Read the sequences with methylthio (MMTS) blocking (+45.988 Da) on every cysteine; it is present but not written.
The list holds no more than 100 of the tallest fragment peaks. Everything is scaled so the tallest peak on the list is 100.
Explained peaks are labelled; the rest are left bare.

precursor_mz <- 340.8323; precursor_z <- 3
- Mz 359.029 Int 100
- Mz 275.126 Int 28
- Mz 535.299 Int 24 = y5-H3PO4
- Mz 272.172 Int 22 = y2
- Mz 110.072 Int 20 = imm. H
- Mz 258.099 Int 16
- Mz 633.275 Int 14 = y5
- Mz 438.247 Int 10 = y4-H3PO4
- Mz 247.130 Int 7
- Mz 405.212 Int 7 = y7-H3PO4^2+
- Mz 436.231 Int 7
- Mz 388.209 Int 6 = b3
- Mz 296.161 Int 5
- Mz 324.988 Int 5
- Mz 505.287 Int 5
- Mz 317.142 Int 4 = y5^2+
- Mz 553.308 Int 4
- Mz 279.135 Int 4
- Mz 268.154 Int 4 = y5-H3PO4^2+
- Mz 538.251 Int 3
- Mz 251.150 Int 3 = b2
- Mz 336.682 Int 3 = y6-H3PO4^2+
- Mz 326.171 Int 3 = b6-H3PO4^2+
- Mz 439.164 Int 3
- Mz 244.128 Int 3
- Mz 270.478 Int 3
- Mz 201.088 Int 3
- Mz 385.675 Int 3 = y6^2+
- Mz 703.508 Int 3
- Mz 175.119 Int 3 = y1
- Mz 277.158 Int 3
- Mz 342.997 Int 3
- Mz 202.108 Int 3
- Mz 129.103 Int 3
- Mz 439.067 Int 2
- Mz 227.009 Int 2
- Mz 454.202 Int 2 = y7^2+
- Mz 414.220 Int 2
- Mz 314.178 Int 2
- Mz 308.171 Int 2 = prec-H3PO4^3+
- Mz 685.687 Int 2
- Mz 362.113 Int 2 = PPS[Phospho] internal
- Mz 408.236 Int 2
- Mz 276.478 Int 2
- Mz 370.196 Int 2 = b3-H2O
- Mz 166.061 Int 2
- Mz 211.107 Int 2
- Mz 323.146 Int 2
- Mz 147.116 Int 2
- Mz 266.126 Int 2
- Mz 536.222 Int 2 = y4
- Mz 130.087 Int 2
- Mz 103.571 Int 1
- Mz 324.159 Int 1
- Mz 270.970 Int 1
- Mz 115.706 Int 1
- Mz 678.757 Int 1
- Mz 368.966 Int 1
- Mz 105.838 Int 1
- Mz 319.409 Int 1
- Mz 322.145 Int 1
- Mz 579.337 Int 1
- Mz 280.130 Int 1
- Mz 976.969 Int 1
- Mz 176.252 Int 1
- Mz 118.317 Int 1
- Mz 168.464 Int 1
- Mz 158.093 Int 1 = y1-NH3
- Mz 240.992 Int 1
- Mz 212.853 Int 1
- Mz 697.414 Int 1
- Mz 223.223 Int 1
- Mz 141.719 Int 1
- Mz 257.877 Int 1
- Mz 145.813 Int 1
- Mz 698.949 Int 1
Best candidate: IHHPPS[Phospho]PR
Reliability: 0.98
Modified residues: phosphorylation on S6 | Theoretical neutral mass: 1019.4702 Da | Bond coverage: 6 of 7 | Stretches of unproven order: P5-S6

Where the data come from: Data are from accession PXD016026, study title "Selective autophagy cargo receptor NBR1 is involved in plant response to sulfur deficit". The biological source of the sample is Arabidopsis thaliana. Experimental condition: treatment: sulfur sufficient. Proteolysis was carried out with trypsin. The mass spectrometer used was LTQ Orbitrap Velos, with HCD as the fragmentation method.